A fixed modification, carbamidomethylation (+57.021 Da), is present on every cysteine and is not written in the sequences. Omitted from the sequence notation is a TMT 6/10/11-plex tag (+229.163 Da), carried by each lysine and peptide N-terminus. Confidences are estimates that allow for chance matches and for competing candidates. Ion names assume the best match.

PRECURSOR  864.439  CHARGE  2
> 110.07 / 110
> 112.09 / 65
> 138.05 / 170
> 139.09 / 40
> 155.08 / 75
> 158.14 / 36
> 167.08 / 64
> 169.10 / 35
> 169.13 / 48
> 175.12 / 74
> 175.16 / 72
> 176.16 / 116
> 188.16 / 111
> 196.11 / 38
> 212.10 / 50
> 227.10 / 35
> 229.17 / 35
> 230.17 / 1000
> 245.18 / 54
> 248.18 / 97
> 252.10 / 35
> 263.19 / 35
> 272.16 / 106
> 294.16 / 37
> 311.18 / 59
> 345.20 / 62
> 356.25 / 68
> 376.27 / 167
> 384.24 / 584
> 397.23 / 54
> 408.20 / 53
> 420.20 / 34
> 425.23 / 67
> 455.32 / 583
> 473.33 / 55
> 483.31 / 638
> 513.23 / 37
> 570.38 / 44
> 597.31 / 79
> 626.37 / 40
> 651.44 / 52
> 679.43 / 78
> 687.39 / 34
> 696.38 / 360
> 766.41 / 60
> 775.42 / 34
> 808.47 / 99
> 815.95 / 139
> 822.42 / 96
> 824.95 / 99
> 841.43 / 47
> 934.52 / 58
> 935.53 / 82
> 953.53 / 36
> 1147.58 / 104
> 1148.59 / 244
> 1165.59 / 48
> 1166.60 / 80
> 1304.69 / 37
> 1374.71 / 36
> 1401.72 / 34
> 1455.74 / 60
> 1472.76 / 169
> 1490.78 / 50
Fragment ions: immonium R-NH3 at 112.09; intact tag at 230.17; y3 at 272.16; int(PGR) at 311.18; a2 at 356.25; b2 at 384.24; int(PGRN) at 425.23; a3 at 455.32; b3 at 483.31; a5 at 651.44; b5 at 679.43; y7 at 696.38; b6 at 808.47; y9-H3PO4 at 822.42; b8-H3PO4 at 934.52; y12-H3PO4 at 1147.58
Suggested sequence: PGVPVEGS[Phospho]PGRNPGV
Match probability: 80%
Not ruled out: none
Neutral mass: 1726.863 Da

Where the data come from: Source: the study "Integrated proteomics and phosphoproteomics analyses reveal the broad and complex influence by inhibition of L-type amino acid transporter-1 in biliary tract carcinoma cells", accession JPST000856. Derived from Homo sapiens. Sample conditions: strain: KKU-100; material: biliary tract cancer cells; extract: IMAC phosphopeptide enrichment. Proteins were cut into peptides with trypsin. Instrument used: Q Exactive.